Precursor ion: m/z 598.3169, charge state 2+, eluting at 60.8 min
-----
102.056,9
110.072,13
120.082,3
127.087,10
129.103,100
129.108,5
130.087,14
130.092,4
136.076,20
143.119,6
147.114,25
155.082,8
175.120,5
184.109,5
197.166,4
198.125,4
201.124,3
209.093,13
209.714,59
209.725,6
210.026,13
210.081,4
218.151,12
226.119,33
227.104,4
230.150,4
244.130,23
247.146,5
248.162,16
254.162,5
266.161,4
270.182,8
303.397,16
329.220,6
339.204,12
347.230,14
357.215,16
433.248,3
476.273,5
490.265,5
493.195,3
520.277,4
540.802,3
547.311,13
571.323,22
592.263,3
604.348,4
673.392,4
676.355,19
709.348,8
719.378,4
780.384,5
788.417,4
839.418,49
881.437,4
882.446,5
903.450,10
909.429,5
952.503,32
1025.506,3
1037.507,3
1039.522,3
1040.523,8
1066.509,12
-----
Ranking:
* DKLYEAEVTK, 99%
Molecular formula: C53H86N12O19
Calculated monoisotopic mass: 1194.6132 Da
Mass error: +5.0 ppm
Bonds covered: 9 of 9
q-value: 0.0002
Protein: Aminomethyltransferase (Gcst, Q5BII9)
Protein positions: 386-395
Protein's organism: Drosophila melanogaster
Assignments:
102.056,immonium E
129.103,y1-H2O
130.087,y1-NH3
136.076,immonium Y
147.114,y1
201.124,int. VT
226.119,b2-H2O
227.104,b2-NH3
230.150,y2-H2O
244.130,b2
248.162,y2
329.220,a3
339.204,b3-H2O
347.230,y3
357.215,b3
476.273,y4
493.195,int. YEAE
520.277,b4
540.802,y9 2+
547.311,y5
676.355,y6
839.418,y7
952.503,y8

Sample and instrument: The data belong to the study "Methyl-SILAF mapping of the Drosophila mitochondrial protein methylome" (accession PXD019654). The sample comes from Drosophila melanogaster. Larvae grown on holidic food with light or isotope-labelled serine; total larval proteins reduced, alkylated, trypsin-digested, desalted on C18; LC-MS/MS on Q Exactive HF. For digestion, trypsin was used. Fragmentation by HCD.